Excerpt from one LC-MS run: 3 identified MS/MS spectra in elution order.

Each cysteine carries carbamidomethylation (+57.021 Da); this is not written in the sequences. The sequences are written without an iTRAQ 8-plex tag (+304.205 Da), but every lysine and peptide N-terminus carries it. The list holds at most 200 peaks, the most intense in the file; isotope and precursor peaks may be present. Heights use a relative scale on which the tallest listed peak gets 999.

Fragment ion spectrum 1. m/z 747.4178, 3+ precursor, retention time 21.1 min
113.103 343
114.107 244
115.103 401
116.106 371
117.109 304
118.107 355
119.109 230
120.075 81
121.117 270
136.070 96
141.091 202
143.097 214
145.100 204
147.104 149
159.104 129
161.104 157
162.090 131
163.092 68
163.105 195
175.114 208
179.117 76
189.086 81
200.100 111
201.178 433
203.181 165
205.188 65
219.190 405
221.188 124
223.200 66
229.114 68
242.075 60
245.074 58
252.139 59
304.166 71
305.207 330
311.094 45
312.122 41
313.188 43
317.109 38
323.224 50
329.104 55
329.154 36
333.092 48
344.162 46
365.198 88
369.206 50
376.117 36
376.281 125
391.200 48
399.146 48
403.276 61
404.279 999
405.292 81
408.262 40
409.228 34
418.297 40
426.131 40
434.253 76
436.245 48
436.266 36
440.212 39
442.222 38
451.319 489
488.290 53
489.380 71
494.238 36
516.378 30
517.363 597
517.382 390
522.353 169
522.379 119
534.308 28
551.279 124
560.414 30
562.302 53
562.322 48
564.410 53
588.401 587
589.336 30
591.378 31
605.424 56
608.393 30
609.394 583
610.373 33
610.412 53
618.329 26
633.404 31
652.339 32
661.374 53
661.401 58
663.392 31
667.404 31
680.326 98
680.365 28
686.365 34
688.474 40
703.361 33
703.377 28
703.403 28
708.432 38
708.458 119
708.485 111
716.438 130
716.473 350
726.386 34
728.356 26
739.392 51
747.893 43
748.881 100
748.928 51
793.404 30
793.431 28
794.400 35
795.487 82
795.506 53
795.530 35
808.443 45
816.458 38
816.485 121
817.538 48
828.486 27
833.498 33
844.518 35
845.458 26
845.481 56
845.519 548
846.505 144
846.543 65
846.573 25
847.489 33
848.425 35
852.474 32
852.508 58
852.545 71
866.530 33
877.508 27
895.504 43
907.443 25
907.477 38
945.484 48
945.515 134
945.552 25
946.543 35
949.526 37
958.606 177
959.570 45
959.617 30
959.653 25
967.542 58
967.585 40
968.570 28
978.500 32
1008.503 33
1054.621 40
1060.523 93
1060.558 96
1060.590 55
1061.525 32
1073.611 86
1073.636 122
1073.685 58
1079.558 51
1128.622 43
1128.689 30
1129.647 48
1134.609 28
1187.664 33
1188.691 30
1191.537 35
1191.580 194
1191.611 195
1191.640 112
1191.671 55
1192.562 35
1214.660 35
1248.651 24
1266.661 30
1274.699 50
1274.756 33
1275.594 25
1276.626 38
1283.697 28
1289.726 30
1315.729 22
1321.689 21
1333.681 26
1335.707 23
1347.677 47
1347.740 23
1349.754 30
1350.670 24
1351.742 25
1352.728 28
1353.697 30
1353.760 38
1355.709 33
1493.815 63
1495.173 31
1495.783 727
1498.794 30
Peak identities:
* 404.279 = b1+
* 517.363 = b2+
* 588.401 = b3+
* 609.394 = y3+
* 845.519 = b5+
* 451.319 = y1+
* 115.103 = reporter
* 116.106 = reporter
* 118.107 = reporter
* 716.473 = b4+
* 113.103 = reporter
* 117.109 = reporter
* 121.117 = reporter
* 114.107 = reporter
* 119.109 = reporter
* 958.606 = b6+
* 522.353 = y2+
* 376.281 = a1+
* 708.458 = y4+
* 1073.611 = b7+
* 795.487 = y5+
* 852.508 = y6+
* 1274.699 = b9+
* 313.188 = int(IAQ)
* 317.109 = int(DNS)
* 949.526 = y7-NH3+
* 1187.664 = b8+
* 591.378 = y3-H2O+
* 959.617 = b6+ iso1
* 560.414 = a3+
* 828.486 = b5-NH3+
Hits:
1. VIAQEIDNSNGSVSAK [99%]
Elemental formula: C81[13C]14H162N26[15N]2O33
Monoisotopic mass: 2239.2269 Da
Mass error: +2.1 ppm
Residues the ladder does not order: none
Probable second peptide in the scan: MDEINTAIER (2+, m/z 748.40): b2+ 551.279, b3+ 680.326, y6+ 703.377, b4+ 793.404, y7+ 816.458, b6+ 1008.503, y9+ 1060.523

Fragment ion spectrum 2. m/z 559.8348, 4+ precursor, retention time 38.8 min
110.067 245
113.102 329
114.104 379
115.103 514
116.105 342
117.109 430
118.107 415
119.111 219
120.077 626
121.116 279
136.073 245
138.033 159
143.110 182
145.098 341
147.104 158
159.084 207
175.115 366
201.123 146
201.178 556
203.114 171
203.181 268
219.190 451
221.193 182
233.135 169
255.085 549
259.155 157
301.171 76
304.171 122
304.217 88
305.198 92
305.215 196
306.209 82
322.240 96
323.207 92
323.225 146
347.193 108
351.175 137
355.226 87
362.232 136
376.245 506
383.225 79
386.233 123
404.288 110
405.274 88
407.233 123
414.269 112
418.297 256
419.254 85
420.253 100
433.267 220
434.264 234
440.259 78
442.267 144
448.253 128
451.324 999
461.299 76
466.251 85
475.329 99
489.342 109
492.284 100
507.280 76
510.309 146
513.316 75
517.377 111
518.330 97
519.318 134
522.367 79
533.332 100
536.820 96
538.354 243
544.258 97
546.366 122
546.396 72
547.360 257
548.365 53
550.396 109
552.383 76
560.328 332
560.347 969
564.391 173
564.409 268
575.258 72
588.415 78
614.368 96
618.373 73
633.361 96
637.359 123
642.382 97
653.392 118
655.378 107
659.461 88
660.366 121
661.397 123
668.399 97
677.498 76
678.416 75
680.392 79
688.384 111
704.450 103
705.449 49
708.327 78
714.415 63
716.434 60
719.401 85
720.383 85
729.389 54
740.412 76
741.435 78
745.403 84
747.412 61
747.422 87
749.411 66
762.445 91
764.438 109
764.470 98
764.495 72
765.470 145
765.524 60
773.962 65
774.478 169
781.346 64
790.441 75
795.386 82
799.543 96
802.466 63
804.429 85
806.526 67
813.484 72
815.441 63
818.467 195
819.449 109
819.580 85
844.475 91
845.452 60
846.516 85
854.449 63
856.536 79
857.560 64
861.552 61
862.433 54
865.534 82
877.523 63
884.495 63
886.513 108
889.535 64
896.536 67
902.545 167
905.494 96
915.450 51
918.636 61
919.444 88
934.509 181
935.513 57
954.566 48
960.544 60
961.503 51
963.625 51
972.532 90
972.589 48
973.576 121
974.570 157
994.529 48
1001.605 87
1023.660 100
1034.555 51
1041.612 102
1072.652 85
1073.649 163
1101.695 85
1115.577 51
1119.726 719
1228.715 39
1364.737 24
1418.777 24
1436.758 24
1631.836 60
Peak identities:
* 451.324 = y1+
* 115.103 = reporter
* 117.109 = reporter
* 118.107 = reporter
* 114.104 = reporter
* 116.105 = reporter
* 113.102 = reporter
* 121.116 = reporter
* 538.354 = y2+
* 433.267 = b1+
* 119.111 = reporter
* 305.215 = whole tag
* 774.478 = b4+
* 902.545 = b5+
* 546.366 = b2+
* 764.438 = y4+
* 405.274 = a1+
* 747.422 = y4-NH3+
* 1001.605 = b6+
* 618.373 = y9++
* 877.523 = y5+
Hits:
1. QLIDQVVSTALPESK [90%]
Elemental formula: C85[13C]14H170N24[15N]2O31
Monoisotopic mass: 2235.2936 Da
Mass error: +7.4 ppm
Residues the ladder does not order: I3-D4, V7-A10, P12-E13

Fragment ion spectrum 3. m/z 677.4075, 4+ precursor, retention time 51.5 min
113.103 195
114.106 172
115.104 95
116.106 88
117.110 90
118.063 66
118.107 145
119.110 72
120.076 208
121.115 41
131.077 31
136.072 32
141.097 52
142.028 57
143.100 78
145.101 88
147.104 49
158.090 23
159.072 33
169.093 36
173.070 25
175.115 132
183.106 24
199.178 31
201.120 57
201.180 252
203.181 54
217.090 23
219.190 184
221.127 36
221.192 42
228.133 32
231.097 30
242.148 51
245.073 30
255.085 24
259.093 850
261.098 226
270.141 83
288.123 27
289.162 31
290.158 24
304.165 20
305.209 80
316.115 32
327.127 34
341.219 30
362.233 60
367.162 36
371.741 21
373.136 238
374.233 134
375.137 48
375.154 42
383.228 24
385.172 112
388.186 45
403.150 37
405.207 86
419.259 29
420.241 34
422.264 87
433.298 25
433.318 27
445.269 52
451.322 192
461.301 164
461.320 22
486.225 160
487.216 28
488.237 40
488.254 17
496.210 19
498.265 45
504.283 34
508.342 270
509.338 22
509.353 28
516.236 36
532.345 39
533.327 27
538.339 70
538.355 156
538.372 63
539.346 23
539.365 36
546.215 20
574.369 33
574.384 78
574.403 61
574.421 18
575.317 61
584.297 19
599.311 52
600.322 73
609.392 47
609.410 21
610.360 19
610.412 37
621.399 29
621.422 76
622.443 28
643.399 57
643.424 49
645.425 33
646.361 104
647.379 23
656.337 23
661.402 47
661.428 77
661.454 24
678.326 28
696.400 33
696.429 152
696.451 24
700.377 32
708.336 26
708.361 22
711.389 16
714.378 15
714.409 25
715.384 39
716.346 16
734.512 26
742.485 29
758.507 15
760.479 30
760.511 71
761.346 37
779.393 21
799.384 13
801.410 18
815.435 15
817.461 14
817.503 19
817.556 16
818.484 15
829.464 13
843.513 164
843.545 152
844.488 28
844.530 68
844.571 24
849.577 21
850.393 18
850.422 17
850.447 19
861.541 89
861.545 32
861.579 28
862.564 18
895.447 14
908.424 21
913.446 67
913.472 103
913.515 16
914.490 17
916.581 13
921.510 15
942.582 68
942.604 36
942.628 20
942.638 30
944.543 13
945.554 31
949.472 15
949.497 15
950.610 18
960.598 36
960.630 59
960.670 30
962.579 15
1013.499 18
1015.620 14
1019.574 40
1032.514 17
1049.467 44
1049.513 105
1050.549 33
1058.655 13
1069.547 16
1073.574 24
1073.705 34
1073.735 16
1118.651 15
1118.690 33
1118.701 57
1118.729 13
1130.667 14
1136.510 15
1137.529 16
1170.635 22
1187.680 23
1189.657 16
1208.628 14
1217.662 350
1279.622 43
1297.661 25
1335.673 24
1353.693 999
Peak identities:
* 508.342 = y2+
* 113.103 = reporter
* 451.322 = y1+
* 114.106 = reporter
* 461.301 = b2+
* 843.513 = b6-H2O+
* 118.107 = reporter
* 115.104 = reporter
* 117.110 = reporter
* 861.541 = b6+
* 116.106 = reporter
* 574.384 = b3+
* 661.428 = b4+
* 621.422 = y3+
* 119.110 = reporter
* 942.582 = b7-H2O+
* 362.233 = b1+
* 643.399 = b4-H2O+
* 121.115 = reporter
* 960.598 = b7+
* 1073.705 = b8+
* 1118.690 = y8+
* 760.479 = b5+
* 742.485 = b5-H2O+
* 734.512 = y4+
* 817.461 = y13++
Hits:
1. GVLSVTVISAEDLPATDLLGK [99%]
Elemental formula: C107[13C]14H208N28[15N]2O38
Monoisotopic mass: 2705.5676 Da
Mass error: +12.3 ppm
Protein: Synaptotagmin (Ahy_A01g001268, A0A445EMS9)
Location: 448-468
Residues the ladder does not order: S9-L13, P14-D17

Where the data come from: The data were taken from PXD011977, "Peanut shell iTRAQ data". Taxon: Arachis hypogaea. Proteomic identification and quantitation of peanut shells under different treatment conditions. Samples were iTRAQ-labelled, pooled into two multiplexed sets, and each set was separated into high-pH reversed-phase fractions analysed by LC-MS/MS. Recorded for this sample: run type: fraction series; material: shell; extract: high-pH reversed-phase peptide fraction; itraq channels: mixed treatment conditions. Proteins were cut into peptides with trypsin. Recorded on TripleTOF 5600.